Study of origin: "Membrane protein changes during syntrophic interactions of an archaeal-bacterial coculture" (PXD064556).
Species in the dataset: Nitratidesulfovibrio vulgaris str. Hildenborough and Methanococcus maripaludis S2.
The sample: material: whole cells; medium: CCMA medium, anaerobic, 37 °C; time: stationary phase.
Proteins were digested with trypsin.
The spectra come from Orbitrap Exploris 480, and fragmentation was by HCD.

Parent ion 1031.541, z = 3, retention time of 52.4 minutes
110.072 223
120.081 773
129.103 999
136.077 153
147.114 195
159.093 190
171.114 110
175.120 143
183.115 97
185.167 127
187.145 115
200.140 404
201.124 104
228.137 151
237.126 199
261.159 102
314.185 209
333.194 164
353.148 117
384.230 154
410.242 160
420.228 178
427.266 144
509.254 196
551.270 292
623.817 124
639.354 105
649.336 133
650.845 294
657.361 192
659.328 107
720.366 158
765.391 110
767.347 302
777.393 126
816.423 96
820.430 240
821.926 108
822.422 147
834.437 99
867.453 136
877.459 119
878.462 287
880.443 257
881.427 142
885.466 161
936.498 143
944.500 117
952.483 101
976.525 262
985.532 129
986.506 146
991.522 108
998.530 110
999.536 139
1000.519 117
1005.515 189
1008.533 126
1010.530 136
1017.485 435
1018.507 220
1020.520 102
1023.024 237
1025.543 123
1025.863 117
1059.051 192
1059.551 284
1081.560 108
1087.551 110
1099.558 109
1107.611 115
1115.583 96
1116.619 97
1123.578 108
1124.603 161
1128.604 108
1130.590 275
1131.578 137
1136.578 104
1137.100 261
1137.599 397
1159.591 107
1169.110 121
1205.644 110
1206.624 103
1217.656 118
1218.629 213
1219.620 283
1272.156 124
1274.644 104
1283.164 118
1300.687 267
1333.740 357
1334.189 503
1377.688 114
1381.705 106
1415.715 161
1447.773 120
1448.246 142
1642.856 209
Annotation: y1 = 147.114, y2 = 333.194, y3 = 420.228, y4 = 551.270, y6 = 767.347, y7 = 880.443, y8 = 1017.485, y8^2 = 509.254, y9 = 1130.590, y11 = 1300.687, y11^2 = 650.845, y12 = 1415.715, y15 = 1642.856, y15^2 = 821.926, y16^2 = 878.462, y18^2 = 985.532, y19^2 = 1059.051, y21^2 = 1137.100, y22^2 = 1218.629, y23^2 = 1283.164, b2 = 200.140, b3 = 314.185, b4 = 427.266, b6 = 657.361, b7 = 820.430, b8 = 877.459, b9 = 976.525, b10 = 1123.578, y1-18 = 129.103, y21-17^2 = 1128.604, y23-17^2 = 1274.644, y25-17^2 = 1381.705, b2-17 = 183.115, b4-17 = 410.242, b6-18 = 639.354, b23-17^2 = 1205.644, precursor-18^3 = 1025.543, precursor-17^3 = 1025.863, LG internal = 171.114, NI internal = 228.137, immonium H = 110.072, immonium F = 120.081, immonium Y = 136.077, immonium W = 159.093, y15^2 M+1 = 822.422, y19^2 M+1 = 1059.551, y21^2 M+1 = 1137.599
Sequence: AKNITEYGVFVDLGGLDGLLHITDMSWK 99%
PTMs: none
Formula: C141H218N34O42S
Explained intensity: 58%
Bond coverage: 21 of 27
Stretches of unproven order: A1-K2, V11-D12, G14-L16, G18-L19, T23-D24